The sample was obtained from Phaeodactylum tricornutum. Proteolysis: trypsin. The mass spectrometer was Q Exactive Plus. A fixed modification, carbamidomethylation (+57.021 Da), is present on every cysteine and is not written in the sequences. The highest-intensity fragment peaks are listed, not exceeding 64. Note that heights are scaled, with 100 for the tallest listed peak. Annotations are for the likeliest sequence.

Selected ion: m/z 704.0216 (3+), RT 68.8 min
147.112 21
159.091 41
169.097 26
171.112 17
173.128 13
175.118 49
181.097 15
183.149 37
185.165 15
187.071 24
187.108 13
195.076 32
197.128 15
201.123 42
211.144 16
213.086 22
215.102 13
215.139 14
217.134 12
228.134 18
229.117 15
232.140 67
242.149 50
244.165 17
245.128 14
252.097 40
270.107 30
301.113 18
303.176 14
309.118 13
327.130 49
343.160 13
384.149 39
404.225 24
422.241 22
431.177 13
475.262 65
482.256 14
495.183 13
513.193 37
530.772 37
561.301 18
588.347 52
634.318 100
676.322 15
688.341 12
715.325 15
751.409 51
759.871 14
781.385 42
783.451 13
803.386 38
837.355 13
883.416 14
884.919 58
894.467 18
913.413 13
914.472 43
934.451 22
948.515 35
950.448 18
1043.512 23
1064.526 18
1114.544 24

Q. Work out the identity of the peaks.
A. y1 = 175.118; y2 = 303.176; y3 = 404.225; y4 = 475.262; y5 = 588.347; y6 = 751.409; y7 = 914.472; y8 = 1043.512; y9 = 1114.544; b2 = 215.102; b4 = 431.177; b7 = 715.325; b9 = 883.416; a2 = 187.108

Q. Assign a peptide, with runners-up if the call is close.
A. VDTDVNAPALAEYYLATQR
Confidence in the match: 99%

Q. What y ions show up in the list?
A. y1, y2, y3, y4, y5, y6, y7, y8 and y9.

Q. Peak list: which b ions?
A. b2, b4, b7 and b9.